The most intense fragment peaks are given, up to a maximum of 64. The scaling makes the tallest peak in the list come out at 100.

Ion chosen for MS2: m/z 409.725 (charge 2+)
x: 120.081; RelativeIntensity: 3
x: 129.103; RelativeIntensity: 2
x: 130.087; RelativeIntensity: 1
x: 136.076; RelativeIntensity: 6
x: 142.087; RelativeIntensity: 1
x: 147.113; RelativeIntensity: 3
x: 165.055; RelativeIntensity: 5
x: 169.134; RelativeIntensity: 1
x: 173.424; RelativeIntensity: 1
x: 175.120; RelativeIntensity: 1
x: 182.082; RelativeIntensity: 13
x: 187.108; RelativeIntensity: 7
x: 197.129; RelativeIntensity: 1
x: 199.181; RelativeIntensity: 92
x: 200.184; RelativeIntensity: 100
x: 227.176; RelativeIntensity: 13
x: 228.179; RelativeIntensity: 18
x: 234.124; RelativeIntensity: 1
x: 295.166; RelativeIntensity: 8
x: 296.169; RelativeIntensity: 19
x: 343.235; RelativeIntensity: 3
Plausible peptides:
- DVNFPVK, probable
Mods: none
Calculated mass: 817.4334 Da
Share of listed intensity explained: 6%
Backbone bonds with an ion: 2 of 6
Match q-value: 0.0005
Precursor neutral mass: 817.435 Da
Residues whose order the peaks leave open: D1-F4, P5-V6
Annotation:
120.081,imm F
129.103,y1-H2O
130.087,y1-NH3
147.113,y1
187.108,a2
343.235,y3

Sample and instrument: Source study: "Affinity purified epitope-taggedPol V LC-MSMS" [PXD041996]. The sample comes from Arabidopsis thaliana. The sample: strain: T87 cell line; material: cultured cells; genotype: stably expressing 3xFLAG-10xHis-NRPE1 and GFP; extract: anti-FLAG affinity purified Pol V complex; medium: JPL3 medium. The enzyme used for digestion was trypsin. Spectra were recorded on Q Exactive using HCD fragmentation.